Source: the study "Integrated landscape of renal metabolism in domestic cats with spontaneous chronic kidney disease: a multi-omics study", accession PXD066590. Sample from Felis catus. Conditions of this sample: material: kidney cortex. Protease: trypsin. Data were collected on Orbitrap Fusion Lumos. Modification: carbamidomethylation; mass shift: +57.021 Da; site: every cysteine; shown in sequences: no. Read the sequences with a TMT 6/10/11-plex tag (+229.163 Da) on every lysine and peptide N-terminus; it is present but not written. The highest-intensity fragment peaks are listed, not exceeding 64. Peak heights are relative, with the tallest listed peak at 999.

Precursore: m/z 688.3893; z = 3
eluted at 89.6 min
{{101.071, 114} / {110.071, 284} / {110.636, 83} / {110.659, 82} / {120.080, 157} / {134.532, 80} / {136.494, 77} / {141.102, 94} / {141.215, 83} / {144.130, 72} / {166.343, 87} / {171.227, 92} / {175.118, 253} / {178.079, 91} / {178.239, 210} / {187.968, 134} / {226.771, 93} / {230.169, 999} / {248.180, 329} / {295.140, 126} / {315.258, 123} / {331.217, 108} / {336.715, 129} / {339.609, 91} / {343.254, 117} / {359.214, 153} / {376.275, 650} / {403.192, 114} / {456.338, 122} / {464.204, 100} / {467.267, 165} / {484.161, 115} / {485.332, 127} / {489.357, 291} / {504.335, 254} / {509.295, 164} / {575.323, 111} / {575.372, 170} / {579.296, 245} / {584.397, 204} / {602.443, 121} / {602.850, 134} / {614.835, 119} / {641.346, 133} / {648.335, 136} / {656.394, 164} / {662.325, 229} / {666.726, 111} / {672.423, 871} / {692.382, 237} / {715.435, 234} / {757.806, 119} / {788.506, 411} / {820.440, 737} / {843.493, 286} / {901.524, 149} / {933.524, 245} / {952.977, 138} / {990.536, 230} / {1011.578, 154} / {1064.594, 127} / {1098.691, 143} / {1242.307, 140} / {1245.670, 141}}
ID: EGYLQIGATTQPAQK, very strong
Elemental formula: C86[13C]8H153N21[15N]2O28
Theoretical neutral mass: 2062.1464 Da
Mass error: -0.2 ppm
Bonds covered: 11 of 14
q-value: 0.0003
Order not fixed by the main ion series: G2-Y3, A8-T9, T10-Q11
Peak assignments: 376.275 y1, 504.335 y2, 575.372 y3, 672.423 y4, 336.715 y4²⁺, 901.524 y6, 359.214 b1, 579.296 b3, 692.382 b4, 820.440 b5, 933.524 b6, 990.536 b7, 1245.670 b10-H2O, 331.217 a1, 101.071 imm(Q), 230.169 tag ion